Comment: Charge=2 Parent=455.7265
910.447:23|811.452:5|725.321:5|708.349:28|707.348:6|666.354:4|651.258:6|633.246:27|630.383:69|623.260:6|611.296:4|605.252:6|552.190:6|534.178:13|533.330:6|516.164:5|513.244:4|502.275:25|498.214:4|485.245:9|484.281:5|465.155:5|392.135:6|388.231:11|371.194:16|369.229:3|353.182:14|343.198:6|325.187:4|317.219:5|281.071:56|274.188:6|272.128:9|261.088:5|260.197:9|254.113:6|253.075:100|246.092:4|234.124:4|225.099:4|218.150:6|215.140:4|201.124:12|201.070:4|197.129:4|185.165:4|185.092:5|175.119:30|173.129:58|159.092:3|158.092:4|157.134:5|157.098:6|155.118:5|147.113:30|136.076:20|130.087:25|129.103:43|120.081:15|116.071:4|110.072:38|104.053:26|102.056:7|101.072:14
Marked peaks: 253.075 is a2, 630.383 is y6, 281.071 is b2, 129.103 is y1-18, 110.072 is immonium H, 147.113 is y1, 633.246 is b6-18, 130.087 is y1-17, 910.447 is prec, 371.194 is internal PSSV, 534.178 is b5-18, 260.197 is y2, 552.190 is b5, 533.330 is y5, 651.258 is b6, 623.260 is a6, 157.098 is internal PS-28, 465.155 is b4, 185.092 is internal PS, 215.140 is y4-17^2
Rank 1: C(+39.99)HPSSVLK (leaning, 75%)

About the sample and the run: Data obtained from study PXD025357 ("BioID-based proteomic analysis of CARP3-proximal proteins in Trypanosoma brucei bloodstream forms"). Sample organism: Trypanosoma brucei. Experimental condition: material: cells; time: bloodstream form. Proteolysis: trypsin. These spectra were measured on Q Exactive. Peaks come from MaxQuant's processed lists, in which most multiply charged fragments are given as 1+.